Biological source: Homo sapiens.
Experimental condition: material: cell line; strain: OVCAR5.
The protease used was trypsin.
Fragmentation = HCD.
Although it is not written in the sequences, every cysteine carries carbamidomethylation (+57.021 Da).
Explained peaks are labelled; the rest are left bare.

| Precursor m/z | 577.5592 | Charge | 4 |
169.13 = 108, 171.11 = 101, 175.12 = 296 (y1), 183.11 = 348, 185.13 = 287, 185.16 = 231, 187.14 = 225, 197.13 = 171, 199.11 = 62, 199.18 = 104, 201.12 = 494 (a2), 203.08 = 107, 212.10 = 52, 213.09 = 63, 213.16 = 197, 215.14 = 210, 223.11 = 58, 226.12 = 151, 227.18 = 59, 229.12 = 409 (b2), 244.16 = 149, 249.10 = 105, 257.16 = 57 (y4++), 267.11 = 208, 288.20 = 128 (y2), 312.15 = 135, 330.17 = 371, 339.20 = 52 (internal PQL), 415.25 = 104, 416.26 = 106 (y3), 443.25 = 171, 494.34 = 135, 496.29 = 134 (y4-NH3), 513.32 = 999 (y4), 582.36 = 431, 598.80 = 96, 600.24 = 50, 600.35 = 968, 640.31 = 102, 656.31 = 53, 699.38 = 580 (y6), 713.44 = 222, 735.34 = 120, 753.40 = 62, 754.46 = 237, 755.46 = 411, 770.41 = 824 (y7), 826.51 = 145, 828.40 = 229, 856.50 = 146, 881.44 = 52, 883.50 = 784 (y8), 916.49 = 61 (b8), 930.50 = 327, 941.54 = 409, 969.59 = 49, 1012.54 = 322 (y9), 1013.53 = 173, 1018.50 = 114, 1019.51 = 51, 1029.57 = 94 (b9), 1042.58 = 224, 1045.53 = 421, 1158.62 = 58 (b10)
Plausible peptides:
1. LDSYLRAPLEHELAGEPQLR: 99%
Mods: none
Molecular formula: C102H163N29O32
Precursor error: +2.5 ppm
Bonds covered: 12 of 19
Organism: Homo sapiens
Neutral mass: 2306.208 Da